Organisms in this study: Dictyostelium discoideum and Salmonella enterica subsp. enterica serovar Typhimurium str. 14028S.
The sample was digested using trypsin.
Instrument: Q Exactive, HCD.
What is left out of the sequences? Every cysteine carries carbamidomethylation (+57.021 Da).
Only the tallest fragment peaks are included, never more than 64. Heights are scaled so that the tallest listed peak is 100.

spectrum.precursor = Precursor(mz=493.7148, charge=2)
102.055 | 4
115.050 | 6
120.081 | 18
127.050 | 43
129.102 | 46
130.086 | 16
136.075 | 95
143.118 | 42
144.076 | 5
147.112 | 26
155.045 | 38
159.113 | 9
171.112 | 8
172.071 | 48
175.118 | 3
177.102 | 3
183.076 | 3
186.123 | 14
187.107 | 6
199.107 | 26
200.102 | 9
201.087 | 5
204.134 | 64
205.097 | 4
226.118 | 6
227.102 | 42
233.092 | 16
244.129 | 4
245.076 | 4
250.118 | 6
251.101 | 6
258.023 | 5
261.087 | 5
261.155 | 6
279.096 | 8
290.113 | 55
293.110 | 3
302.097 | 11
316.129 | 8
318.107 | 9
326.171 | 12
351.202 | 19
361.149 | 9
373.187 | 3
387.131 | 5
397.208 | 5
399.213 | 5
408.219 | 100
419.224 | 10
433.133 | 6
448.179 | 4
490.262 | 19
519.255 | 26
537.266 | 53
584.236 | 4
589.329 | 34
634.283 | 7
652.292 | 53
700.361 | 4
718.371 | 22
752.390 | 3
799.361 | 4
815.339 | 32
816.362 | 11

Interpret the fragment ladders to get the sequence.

For precursor m/z 493.7148 and charge 2+: neutral mass 985.415 Da.

y series, read from the C-terminus, starting from water plus a proton (19.018):
y1 147.112: +128.094 = K
y2 204.134: +57.022 = G
y3 351.202: +147.068 = F
y4 408.219: +57.017 = G
y5 537.266: +129.047 = E
y6 652.292: +115.026 = D
Spacing between the final y ion and MH+: 334.13 = unidentified residues

Together the steps give <334.13>DEGFGK, with each open stretch written as its mass.

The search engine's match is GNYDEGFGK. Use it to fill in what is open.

Gap 334.13 -> GNY (334.128)
Peptide mass: 985.414 Da (calculated).

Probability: 99%
Peak identities:
147.112 y1
204.134 y2
351.202 y3
408.219 y4
537.266 y5
652.292 y6
172.071 b2
129.102 y1-H2O
130.086 y1-NH3
186.123 y2-H2O
187.107 y2-NH3
519.255 y5-H2O
634.283 y6-H2O
155.045 b2-NH3
318.107 b3-NH3
433.133 b4-NH3
144.076 a2
177.102 int(GF-CO)
205.097 int(GF)
245.076 int(DE)
251.101 int(YD-CO)
279.096 int(YD)
302.097 int(DEG)
102.055 E immonium
120.081 F immonium
136.075 Y immonium
Probably mixed in: GIPEVAGTNK, 2+, precursor 493.27. Ions: b2 171.112, y2 261.155, b4 397.208, y4 419.224, y5 490.262, y6 589.329, y7 718.371